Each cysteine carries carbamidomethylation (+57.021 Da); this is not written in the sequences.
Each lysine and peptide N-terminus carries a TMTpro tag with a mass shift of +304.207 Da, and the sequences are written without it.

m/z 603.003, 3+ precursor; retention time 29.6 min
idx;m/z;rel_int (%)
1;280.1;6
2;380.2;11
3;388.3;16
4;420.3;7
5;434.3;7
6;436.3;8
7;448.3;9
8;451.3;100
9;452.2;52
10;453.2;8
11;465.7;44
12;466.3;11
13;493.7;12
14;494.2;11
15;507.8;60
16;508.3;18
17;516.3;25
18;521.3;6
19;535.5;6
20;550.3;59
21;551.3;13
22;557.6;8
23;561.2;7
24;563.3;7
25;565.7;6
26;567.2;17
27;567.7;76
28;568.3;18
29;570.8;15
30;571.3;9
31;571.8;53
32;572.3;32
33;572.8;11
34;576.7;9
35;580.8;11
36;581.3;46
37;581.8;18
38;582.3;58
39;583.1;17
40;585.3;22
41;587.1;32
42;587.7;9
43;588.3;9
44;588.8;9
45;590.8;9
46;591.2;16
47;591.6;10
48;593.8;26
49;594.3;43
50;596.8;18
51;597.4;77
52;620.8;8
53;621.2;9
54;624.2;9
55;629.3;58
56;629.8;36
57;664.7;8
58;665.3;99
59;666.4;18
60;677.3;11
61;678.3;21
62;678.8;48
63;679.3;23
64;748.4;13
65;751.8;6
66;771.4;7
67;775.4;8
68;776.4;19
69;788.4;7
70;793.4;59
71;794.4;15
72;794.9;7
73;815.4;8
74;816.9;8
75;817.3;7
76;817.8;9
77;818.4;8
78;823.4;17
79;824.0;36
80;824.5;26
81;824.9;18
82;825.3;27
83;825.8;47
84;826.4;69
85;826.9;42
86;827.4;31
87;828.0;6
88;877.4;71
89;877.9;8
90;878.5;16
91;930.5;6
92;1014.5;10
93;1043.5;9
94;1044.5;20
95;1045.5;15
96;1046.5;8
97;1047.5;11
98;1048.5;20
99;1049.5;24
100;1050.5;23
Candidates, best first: {"FPQAEHQDVK": "99%"}
Calculated mass: 1805.9921 Da
Share of listed intensity explained: 37%
Bonds covered: 8 of 9
Observed mass: 1805.987 Da
Residues whose order the peaks leave open: P2-Q3
Matched peaks: 434.3 = y1-NH3, 451.3 = y1, 465.7 = y5^2, 507.8 = b6^2, 550.3 = y2, 551.3 = y2 M+1, 565.7 = y7^2, 571.8 = b7^2, 597.4 = parent-H2O^3, 629.3 = b8^2, 665.3 = y3, 666.4 = y3 M+1, 677.3 = b3, 678.3 = y9^2, 679.3 = b9^2, 748.4 = b4, 775.4 = y4-H2O, 776.4 = y4-NH3, 793.4 = y4, 794.4 = y4 M+1, 877.4 = b5, 930.5 = y5, 1014.5 = b6

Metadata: Organism: Homo sapiens. Chemical proteomic (activity-based protein profiling) study of bicyclopyrrolidine acrylamide stereoprobes to find proteins they engage stereoselectively in human cancer cells, leading to a TRMT112 ligand that acts only in the METTL5 complex. These runs are fractions of one TMT multiplex from protein-directed ABPP in Ramos cells pretreated with non-alkyne competitors or DMSO and then with stereomatched alkyne probes. Recorded for this sample: strain: Ramos; material: cells; extract: streptavidin enrichment of probe-labelled proteins (protein-directed ABPP); method: TMT multiplex, MS3, Orbitrap; multiplexed conditions: DMSO or competitors FWG-1A, FWG-1B, FWG-2A, FWG-2B (50 µM, 3 h) followed by alkyne probes FWG-3A, FWG-3B, FWG-4A, FWG-4B (10 µM, 1 h); fraction: 07. Peptides were produced with trypsin as the protease. Fragment ions were generated by CID. MS2 resolution: low (0.5 m/z tolerance).